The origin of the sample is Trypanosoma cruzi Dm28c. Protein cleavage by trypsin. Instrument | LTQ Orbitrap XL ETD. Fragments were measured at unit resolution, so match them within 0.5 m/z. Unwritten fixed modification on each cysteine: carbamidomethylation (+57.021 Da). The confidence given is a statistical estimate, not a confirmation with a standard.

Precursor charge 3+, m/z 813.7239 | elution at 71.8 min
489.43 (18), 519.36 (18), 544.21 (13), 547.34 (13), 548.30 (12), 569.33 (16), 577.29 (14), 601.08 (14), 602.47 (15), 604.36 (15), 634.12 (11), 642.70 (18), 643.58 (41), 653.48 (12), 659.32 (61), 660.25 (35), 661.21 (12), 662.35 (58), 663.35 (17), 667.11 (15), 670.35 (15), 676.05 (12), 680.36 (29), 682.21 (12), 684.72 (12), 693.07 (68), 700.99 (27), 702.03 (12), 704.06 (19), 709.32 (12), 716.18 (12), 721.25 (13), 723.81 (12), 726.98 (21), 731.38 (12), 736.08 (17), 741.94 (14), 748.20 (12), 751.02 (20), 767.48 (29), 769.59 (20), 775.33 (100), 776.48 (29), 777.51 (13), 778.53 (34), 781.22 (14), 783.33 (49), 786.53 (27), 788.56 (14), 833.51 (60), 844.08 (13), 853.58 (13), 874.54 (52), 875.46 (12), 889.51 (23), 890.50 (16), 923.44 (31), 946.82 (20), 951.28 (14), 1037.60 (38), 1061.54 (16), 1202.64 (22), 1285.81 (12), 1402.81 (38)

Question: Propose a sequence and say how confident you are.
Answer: FIDLDGDPSEITVYVIDEDQR (99%)

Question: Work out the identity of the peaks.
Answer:
* 547.34 = y4
* 662.35 = y5
* 775.33 = y6
* 874.54 = y7
* 1037.60 = y8
* 519.36 = y8(2+)
* 676.05 = y11(2+)
* 489.43 = b4
* 604.36 = b5
* 1202.64 = b11
* 1402.81 = b13
* 783.33 = b14(2+)
* 889.51 = b16(2+)
* 643.58 = b12-H2O(2+)
* 693.07 = b13-H2O(2+)
* 663.35 = y5 13C
* 875.46 = y7 13C